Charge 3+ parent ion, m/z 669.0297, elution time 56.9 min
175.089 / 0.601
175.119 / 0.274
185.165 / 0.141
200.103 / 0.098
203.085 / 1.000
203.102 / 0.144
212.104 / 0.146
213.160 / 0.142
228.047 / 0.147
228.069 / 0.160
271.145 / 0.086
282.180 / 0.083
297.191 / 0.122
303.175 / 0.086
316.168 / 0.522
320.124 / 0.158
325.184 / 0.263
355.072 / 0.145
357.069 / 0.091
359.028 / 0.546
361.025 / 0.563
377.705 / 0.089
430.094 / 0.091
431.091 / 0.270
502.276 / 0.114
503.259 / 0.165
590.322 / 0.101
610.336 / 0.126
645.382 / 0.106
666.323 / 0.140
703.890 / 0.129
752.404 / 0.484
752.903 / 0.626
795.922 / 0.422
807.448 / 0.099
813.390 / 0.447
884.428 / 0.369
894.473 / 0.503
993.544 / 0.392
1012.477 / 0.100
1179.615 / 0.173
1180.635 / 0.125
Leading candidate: AMLVSPGGLWVSHPDVALR
Match probability: 0.99
Alternatives: -
Molecular formula: C91H145N25O24S
Monoisotopic mass: 2004.0615 Da
From protein: Methyl-accepting chemotaxis protein (CCNA_02935, A0A0H3CDH1)
Residues: 237-255
Organism: Caulobacter vibrioides
Measured neutral mass: 2004.067 Da
Peak identities: a2 at 175.089, y1 at 175.119, internal-LV-CO at 185.165, b2 at 203.085, internal-PGG at 212.104, internal-LV at 213.160, b3 at 316.168, internal-PGGL at 325.184, b5 at 502.276, y10++ at 590.322, internal-PGGLWV at 610.336, y13++ at 703.890, y14++ at 752.404, y14++ isotope at 752.903, y15++ at 795.922, y7 at 807.448, y8 at 894.473, y9 at 993.544, y10 at 1179.615, b12-H2O at 1180.635
Another precursor seems to contribute: AAEAQGDPIAAQAFYAEGAR, charge 3, m/z 669.66; its peaks: y3 at 303.175, y5 at 503.259, y6 at 666.323, y7 at 813.390, y8 at 884.428

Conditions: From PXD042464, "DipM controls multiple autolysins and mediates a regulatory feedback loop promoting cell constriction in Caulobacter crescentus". Species of origin: Caulobacter vibrioides. Experimental condition: strain: NA1000 derivative; material: cells; extract: anti-FLAG co-immunoprecipitation after formaldehyde crosslinking. The digestion used trypsin. Mass spectrometer Q Exactive Plus, fragmentation HCD.